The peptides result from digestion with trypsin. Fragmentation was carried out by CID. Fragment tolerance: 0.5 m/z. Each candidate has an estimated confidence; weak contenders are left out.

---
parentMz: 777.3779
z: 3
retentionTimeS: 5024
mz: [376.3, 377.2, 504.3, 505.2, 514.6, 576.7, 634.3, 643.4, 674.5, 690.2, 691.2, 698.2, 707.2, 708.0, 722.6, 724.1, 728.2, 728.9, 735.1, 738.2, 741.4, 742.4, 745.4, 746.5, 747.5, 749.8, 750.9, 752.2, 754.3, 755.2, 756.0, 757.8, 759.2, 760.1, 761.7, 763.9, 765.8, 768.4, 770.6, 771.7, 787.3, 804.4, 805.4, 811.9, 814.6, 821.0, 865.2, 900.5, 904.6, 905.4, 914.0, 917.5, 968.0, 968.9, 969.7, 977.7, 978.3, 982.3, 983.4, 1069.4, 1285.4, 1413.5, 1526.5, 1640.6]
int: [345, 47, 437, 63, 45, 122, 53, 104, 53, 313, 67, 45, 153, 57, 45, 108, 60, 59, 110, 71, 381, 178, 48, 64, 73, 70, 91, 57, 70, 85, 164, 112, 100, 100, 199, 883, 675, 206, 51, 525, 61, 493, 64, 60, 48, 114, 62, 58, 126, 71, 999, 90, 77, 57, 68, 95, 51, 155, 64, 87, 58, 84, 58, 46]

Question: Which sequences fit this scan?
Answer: [+229.1629]-DSYEEESTDQINWQK[+229.1629]
Assignment confidence: 0.99

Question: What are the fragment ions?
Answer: 376.3 y1 | 377.2 y1 isotope | 504.3 y2 | 505.2 y2 isotope | 576.7 b8-H2O²⁺ | 634.3 b9-H2O²⁺ | 643.4 b9²⁺ | 690.2 y3 | 691.2 y3 isotope | 698.2 b10-H2O²⁺ | 707.2 b10²⁺ | 724.1 b4 | 755.2 b11-H2O²⁺ or b11-NH3²⁺ | 763.9 b11²⁺ | 787.3 y4-NH3 | 804.4 y4 | 805.4 y4 isotope | 811.9 b12-H2O²⁺ | 821.0 b12²⁺ | 900.5 y5-NH3 | 914.0 b13²⁺ | 917.5 y5 | 977.7 b14²⁺ | 982.3 b6 | 983.4 b6 isotope | 1069.4 b7 | 1285.4 b9 | 1413.5 b10 | 1526.5 b11 | 1640.6 b12